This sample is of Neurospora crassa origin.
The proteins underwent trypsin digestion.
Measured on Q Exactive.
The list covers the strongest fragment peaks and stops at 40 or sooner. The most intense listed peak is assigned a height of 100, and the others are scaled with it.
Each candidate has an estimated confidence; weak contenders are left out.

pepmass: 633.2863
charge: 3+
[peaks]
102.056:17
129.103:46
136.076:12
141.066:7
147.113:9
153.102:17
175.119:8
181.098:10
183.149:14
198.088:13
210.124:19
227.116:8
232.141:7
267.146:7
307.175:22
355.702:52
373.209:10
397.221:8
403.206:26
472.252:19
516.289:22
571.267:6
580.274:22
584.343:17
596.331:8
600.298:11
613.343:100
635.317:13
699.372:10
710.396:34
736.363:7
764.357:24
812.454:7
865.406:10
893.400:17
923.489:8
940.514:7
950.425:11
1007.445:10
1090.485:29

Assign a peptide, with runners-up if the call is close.
SRVEYEEGGT[Phospho]PPLGNGR
P(correct): 0.99

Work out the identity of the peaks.
imm E 102.056
imm Y 136.076
y1 175.119
b2-NH3 227.116
y2 232.141
y6^2 307.175
y7^2 355.702
y8-H3PO4^2 397.221
y4 403.206
b4 472.252
y5 516.289
y6 613.343
b5 635.317
y7 710.396
a6 736.363
b6 764.357
a7 865.406
b7 893.400
b8 950.425
b9 1007.445
b10-H3PO4 1090.485

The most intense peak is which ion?
The peak at m/z 613.343 comes from y6, that is, the last 6 residues (PLGNGR), charge 1+.

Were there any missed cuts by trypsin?
No cut occurred after R2, so the count is 1.

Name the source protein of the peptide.
Uncharacterized protein (NCU00420, U9WH02), residues 467 to 483.